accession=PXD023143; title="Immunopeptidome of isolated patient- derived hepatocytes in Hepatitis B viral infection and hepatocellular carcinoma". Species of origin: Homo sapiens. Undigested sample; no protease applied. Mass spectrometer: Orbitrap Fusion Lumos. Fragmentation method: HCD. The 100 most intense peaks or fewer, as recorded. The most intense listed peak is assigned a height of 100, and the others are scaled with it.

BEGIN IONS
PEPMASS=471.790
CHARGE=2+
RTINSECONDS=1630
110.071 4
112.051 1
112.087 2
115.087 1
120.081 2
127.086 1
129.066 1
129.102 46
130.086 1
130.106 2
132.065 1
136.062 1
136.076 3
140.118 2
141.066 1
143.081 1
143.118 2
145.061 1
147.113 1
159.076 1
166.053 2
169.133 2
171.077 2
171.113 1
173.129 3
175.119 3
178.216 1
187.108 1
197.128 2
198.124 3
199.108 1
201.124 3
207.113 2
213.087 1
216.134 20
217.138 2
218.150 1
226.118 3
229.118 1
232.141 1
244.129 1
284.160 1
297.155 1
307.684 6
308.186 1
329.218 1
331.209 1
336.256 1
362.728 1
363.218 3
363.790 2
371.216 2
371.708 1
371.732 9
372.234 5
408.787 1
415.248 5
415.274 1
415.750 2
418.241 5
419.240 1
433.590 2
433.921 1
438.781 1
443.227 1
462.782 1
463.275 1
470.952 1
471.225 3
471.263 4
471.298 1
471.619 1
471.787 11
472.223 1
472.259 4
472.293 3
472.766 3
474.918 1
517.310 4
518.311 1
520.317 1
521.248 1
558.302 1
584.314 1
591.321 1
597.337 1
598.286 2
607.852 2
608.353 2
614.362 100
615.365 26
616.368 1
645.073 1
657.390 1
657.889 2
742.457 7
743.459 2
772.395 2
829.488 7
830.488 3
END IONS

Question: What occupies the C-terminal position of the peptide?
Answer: The residue is arginine (R).

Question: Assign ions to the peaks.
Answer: y_1 (175.119), y_2 (232.141), y_3 (331.209), y_4 (418.241), y_5 (517.310), y_6 (614.362), y_6++ (307.684), y_7 (742.457), y_7++ (371.732), y_8 (829.488), y_8++ (415.248), b_2 (201.124), b_3 (329.218), y_6-NH3 (597.337), y_7-H2O++ (362.728), y_7-NH3++ (363.218), a_2 (173.129), precursor-H2O++ (462.782), precursor-NH3++ (463.275), precursor++ (471.787), PV-CO internal (169.133), VS internal (187.108), PV internal (197.128), SK-H2O internal (198.124), SK internal (216.134), SVG-H2O internal (226.118), SVG internal (244.129), PVS internal (284.160), Imm-R-NH3 (112.087), SK internal 13C (217.138), y_6++ 13C (308.186), y_7++ 13C (372.234), y_8++ 13C (415.750), y_4 13C (419.240), precursor++ 13C (472.293), y_5 13C (518.311), y_6 13C (615.365), y_6 13C2 (616.368), y_7 13C (743.459), y_8 13C (830.488)

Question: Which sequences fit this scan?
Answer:
* ISKPVSVGR (99%)